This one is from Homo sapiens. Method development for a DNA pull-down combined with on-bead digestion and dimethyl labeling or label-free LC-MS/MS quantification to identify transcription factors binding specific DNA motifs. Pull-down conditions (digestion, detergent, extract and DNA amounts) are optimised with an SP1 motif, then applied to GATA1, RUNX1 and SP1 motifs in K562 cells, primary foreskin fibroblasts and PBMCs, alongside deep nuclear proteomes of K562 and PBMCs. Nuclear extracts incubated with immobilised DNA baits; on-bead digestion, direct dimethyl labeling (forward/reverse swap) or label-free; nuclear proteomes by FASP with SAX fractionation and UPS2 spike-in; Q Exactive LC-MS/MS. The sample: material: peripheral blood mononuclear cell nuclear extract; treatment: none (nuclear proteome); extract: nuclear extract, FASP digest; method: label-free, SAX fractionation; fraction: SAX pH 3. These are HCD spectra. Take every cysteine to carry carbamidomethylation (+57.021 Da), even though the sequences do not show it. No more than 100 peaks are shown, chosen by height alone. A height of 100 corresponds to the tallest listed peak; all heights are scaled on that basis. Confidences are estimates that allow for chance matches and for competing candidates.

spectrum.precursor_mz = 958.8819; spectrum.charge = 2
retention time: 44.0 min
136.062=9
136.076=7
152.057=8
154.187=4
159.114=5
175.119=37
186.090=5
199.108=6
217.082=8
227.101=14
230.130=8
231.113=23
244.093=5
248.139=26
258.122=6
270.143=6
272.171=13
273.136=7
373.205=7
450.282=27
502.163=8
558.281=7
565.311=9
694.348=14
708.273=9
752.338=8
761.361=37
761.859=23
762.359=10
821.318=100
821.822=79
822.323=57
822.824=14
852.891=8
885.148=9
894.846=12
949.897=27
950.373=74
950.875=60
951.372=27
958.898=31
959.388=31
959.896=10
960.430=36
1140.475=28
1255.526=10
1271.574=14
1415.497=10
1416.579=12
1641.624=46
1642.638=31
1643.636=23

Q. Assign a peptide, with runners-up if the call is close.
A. QFPECDSDEDEDFKR
Estimated confidence: 99%

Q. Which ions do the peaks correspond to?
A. 175.119 (y1); 450.282 (y3); 565.311 (y4); 694.348 (y5); 1140.475 (y9); 1255.526 (y10); 708.273 (y11 2+); 1641.624 (y13); 821.318 (y13 2+); 894.846 (y14 2+); 258.122 (b2-H2O); 248.139 (a2); 950.373 (prec-NH3 2+); 199.108 (int. PE-CO); 227.101 (int. PE); 502.163 (int. PECD); 821.822 (y13 2+ 13C); 822.323 (y13 2+ 13C2); 822.824 (y13 2+ 13C3); 950.875 (prec-NH3 2+ 13C); 951.372 (prec-NH3 2+ 13C2); 1642.638 (y13 13C); 1643.636 (y13 13C2)

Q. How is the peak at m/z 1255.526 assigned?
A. m/z 1255.526 is labelled y10, which refers to the last 10 residues (DSDEDEDFKR), charge 1+.